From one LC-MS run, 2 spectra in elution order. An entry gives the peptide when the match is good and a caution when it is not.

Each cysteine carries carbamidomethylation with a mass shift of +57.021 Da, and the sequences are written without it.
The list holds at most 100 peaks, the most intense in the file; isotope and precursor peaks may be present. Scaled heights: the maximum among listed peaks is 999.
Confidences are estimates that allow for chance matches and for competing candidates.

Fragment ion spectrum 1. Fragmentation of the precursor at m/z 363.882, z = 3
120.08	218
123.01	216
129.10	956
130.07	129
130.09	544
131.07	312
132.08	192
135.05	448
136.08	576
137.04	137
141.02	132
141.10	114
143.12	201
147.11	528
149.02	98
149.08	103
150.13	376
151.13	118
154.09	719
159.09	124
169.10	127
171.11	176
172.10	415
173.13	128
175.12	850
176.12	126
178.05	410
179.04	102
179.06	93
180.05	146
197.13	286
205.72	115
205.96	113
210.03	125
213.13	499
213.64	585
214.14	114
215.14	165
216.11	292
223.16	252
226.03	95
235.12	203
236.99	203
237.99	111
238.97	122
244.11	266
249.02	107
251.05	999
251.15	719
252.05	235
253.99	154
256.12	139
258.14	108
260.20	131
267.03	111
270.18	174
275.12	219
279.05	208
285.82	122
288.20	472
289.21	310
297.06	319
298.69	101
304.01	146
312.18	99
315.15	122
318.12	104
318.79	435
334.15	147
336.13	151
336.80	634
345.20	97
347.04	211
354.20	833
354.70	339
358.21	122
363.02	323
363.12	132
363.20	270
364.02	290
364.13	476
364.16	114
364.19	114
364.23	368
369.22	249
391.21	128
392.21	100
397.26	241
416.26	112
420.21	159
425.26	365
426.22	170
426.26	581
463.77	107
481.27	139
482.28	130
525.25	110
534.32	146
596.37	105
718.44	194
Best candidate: KGWALHHLK
Conf.: good, 90%
Alternative assignments: none
Explained intensity: 13%
Protein's organism: Homo sapiens
Observed mass: 1088.624 Da
Residues whose order the peaks leave open: G2-W3, A4-L5
Fragment matches:
129.10: y_1-H2O
130.09: y_1-NH3
147.11: y_1
159.09: Imm-W
169.10: b_2-NH3
260.20: y_2
358.21: precursor-NH3^3+
397.26: y_3
426.22: b_4-NH3
481.27: y_8^2+
534.32: y_4
718.44: y_6

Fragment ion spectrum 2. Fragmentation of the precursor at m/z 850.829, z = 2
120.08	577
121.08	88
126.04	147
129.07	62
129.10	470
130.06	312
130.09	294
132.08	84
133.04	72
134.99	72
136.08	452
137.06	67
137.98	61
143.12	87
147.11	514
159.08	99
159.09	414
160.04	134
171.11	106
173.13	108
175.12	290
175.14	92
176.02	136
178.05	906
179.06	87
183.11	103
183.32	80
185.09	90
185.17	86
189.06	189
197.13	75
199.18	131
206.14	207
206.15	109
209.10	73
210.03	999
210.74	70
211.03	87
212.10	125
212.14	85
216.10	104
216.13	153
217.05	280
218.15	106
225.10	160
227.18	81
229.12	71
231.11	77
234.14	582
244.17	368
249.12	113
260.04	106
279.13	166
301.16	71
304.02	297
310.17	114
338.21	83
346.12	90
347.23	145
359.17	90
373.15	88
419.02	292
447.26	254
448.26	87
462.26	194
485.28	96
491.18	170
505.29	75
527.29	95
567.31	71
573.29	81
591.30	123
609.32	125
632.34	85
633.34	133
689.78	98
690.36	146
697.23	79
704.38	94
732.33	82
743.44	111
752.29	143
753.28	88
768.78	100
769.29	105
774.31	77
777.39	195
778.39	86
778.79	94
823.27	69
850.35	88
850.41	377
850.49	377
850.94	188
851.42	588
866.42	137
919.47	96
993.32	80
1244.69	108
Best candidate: unidentified
Observed mass: 1699.643 Da

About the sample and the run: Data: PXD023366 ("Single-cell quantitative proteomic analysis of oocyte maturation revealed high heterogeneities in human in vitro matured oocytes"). Species: Homo sapiens. Recorded for this sample: material: oocyte (single cell); time: metaphase II; treatment: in vivo maturation. Proteolysis was carried out with trypsin. Spectra were acquired by HCD fragmentation; the instrument was Q Exactive HF.